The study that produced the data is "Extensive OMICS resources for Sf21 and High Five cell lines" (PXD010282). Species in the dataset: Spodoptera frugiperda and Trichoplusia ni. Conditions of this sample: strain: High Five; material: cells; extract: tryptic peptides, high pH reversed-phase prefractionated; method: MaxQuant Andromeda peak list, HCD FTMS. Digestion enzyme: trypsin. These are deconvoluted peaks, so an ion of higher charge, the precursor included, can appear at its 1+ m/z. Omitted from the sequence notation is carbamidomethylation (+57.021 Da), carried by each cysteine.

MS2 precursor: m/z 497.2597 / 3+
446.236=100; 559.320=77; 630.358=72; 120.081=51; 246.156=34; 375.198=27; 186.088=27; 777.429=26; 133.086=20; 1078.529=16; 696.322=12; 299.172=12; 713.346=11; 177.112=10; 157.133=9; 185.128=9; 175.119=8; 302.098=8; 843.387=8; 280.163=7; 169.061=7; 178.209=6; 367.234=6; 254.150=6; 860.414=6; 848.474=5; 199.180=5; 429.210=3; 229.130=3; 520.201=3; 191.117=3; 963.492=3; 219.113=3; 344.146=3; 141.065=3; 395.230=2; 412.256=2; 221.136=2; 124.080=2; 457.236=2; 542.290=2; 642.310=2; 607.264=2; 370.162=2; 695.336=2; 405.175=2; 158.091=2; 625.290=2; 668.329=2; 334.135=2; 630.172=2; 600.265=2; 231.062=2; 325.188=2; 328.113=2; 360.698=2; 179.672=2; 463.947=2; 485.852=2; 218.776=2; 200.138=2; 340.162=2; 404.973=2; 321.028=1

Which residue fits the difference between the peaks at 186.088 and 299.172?
That is a gap of 113.084, so it matches leucine or isoleucine (L/I) (residue mass 113.084).

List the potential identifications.
ANLLDDAFALAEAR - very high

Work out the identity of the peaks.
446.236 y4, 559.320 y5, 630.358 y6, 120.081 imm F, 246.156 y2, 375.198 y3, 186.088 b2, 777.429 y7, 696.322 b7-NH3, 299.172 b3, 713.346 b7, 157.133 int. AL-CO, 185.128 int. AL, 175.119 y1, 302.098 int. DDA, 843.387 b8-NH3, 280.163 y5 2+, 169.061 b2-NH3, 860.414 b8, 429.210 y4-NH3, 229.130 y2-NH3, 191.117 int. AF-CO, 963.492 y9, 219.113 int. AF, 344.146 int. LDD, 395.230 b4-NH3, 412.256 b4, 542.290 y5-NH3, 642.310 b6, 695.336 b7-H2O, 405.175 int. DAFA, 158.091 a2, 625.290 b6-NH3, 231.062 int. DD